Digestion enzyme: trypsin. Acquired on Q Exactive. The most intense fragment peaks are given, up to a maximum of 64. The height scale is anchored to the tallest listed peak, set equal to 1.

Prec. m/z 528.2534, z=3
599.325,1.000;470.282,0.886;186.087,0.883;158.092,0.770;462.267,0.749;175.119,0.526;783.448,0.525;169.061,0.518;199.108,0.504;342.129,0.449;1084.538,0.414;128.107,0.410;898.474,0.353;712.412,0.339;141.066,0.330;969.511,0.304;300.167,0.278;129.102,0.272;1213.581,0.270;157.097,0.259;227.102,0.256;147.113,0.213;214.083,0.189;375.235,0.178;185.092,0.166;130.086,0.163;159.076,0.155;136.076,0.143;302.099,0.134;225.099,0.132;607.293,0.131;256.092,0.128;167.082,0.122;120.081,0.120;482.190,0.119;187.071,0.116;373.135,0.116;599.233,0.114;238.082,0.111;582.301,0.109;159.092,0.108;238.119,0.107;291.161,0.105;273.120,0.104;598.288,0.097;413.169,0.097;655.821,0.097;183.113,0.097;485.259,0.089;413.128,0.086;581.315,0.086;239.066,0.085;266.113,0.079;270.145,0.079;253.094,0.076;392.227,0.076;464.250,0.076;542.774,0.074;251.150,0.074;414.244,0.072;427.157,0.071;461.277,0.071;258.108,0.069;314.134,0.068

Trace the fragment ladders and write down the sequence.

Neutral precursor mass: 1581.738 Da, from m/z 528.2534 at charge 3+.

Start at 19.018 (water plus a proton) and follow the y series from the C-terminus:
y1 175.119: +156.101 = R
y3 375.235: +200.116 = a gap, perhaps L/I + S, or T + V
y4 462.267: +87.032 = S
y5 599.325: +137.058 = H
y6 712.412: +113.087 = L/I
y7 783.448: +71.036 = A
y8 898.474: +115.026 = D
y9 969.511: +71.037 = A
y10 1084.538: +115.027 = D
y11 1213.581: +129.043 = E
Intact peptide (MH+) less the final y ion: 369.16 = residues left unassigned

b ladder from the N-terminus, baseline proton = 1.007:
b2 186.087: +185.080 = a gap, perhaps A + N, or G + Q
b3 273.120: +87.033 = S

The complement of y 1213.581 lies 97.05 from b 273.120: P

The steps fix (185.080 Da)SPEDADALHS(200.116 Da)R, where a mass stands for residues that they leave open. Leu and Ile weigh the same, so both are written L.

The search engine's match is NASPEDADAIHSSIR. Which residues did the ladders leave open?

185.080 Da is NA, whose residues add up to 185.080.
200.116 Da is SI, whose residues add up to 200.116.
Total: 1581.738 Da calculated, 1581.738 Da from the precursor.

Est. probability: 99%
What each peak is: 141.066 AS-H2O internal, 157.097 SP-CO internal, 158.092 a2, 159.076 AS internal, 167.082 SP-H2O internal, 169.061 b2-NH3, 175.119 y1, 185.092 SP internal, 186.087 b2, 187.071 DA internal, 199.108 PE-CO internal, 225.099 HS internal, 227.102 PE internal, 251.150 IH internal, 256.092 b3-NH3, 258.108 ADA internal, 273.120 b3, 291.161 y5-H2O++, 300.167 y5++, 302.099 DAD internal, 314.134 SPE internal, 342.129 PED internal, 373.135 DADA internal, 375.235 y3, 392.227 y7++, 413.169 PEDA internal, 462.267 y4, 482.190 b5-NH3, 485.259 y9++, 542.774 y10++, 581.315 y5-H2O, 582.301 y5-NH3, 598.288 y11-H2O++, 599.233 PEDADA internal, 599.325 y5, 607.293 y11++, 655.821 y12++, 712.412 y6, 783.448 y7, 898.474 y8, 969.511 y9, 1084.538 y10, 1213.581 y11